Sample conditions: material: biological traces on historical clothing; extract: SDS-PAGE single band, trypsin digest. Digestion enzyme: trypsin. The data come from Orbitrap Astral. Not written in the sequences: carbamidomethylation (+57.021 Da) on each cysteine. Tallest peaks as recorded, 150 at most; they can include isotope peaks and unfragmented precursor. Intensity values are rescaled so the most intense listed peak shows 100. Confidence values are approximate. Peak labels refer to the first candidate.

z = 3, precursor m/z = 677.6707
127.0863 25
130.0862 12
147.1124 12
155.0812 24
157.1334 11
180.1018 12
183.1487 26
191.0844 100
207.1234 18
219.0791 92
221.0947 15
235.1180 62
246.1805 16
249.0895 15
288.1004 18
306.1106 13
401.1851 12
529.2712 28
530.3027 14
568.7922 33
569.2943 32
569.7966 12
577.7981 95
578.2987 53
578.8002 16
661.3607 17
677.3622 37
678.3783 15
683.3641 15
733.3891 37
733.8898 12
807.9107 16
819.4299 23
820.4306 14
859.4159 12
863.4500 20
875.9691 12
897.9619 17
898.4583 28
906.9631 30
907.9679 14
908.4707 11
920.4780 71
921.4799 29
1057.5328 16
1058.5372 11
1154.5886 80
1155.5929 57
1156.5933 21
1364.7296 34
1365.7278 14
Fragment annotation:
155.08  b2-CH4SO
191.08  a2
207.12  int. PH-CO
219.08  b2
221.09  int. M(ox)T-CO
235.12  int. PH
249.09  int. M(ox)T
288.10  b3-H2O
306.11  b3
401.19  b4-H2O
529.27  y10²⁺
568.79  y11-H2O²⁺
569.29  y11-H2O²⁺ iso1
569.80  y11-H2O²⁺ iso2
577.80  y11²⁺
578.30  y11²⁺ iso1
578.80  y11²⁺ iso2
661.36  y6
733.39  y14²⁺
733.89  y14²⁺ iso1
819.43  y8
820.43  y8 iso1
863.45  y16²⁺
897.96  y17-H2O²⁺
898.46  y17-NH3²⁺
906.96  y17²⁺
920.48  y9
921.48  y9 iso1
1057.53  y10
1058.54  y10 iso1
1154.59  y11
1155.59  y11 iso1
1156.59  y11 iso2
1364.73  y13
1365.73  y13 iso1
Matches:
  M(ox)ASLM(ox)TPIPHTSAAQTVSR (confidence 0.99)
PTMs: oxidation on M1 and oxidation on M5 | Matched intensity: 82% | Neutral mass: 2029.990 Da